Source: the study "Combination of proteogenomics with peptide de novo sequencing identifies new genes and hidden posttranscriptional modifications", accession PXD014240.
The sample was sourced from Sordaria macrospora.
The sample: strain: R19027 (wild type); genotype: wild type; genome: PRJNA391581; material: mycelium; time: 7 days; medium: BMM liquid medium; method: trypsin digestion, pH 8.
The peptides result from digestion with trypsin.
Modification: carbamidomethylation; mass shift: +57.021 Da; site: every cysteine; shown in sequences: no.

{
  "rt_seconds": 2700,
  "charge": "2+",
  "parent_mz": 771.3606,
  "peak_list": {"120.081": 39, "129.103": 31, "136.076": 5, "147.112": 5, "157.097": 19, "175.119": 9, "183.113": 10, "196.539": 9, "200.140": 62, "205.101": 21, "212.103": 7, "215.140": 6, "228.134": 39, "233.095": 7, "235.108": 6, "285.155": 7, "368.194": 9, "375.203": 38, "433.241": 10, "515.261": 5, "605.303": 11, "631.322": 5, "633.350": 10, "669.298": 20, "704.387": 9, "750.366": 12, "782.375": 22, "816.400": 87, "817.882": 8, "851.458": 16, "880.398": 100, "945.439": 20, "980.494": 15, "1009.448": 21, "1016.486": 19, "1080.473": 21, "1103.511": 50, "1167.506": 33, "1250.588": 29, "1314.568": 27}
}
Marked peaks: y1 = 175.119, y5 = 669.298, y7 = 880.398, y8 = 1009.448, y9 = 1080.473, y10 = 1167.506, y11 = 1314.568, b2 = 228.134, b3 = 375.203, y5-CH4SO = 605.303, y7-CH4SO = 816.400, y8-CH4SO = 945.439, y10-CH4SO = 1103.511, b5-H2O = 515.261, a2 = 200.140, int PN = 212.103, int FS = 235.108, F immonium = 120.081, Y immonium = 136.076
Top hit: NLFSAEPNPSYM(ox)R
Confidence: secure
Molecular formula: C67H100N18O22S | Monoisotopic mass: 1540.6980 Da | Precursor error: +5.6 ppm | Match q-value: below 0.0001 | Protein: Uncharacterized protein (SMACR_02933, A0A8S8ZYJ9)